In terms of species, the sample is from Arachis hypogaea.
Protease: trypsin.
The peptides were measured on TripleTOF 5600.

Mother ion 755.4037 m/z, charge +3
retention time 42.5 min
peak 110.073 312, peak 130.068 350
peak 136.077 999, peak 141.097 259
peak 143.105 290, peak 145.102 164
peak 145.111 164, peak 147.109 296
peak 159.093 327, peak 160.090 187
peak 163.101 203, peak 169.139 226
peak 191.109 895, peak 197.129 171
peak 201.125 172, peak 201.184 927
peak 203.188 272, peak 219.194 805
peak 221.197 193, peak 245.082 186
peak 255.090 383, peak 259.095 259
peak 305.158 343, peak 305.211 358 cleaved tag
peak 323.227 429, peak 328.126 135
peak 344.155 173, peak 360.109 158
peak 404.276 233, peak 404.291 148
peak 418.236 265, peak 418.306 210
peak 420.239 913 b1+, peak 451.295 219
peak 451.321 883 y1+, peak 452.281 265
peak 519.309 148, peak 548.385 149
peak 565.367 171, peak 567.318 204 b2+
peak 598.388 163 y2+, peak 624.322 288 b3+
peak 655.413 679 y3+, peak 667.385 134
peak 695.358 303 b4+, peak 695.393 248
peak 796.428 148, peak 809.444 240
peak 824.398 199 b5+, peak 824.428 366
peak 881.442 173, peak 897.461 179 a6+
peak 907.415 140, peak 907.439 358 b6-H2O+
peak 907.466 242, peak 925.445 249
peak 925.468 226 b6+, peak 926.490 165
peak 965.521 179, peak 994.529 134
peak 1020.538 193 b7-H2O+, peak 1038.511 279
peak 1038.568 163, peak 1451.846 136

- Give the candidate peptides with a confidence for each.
  * [iTRAQ8plex]-DFGAETIVDEDLGFK[iTRAQ8plex] (prob. 0.99)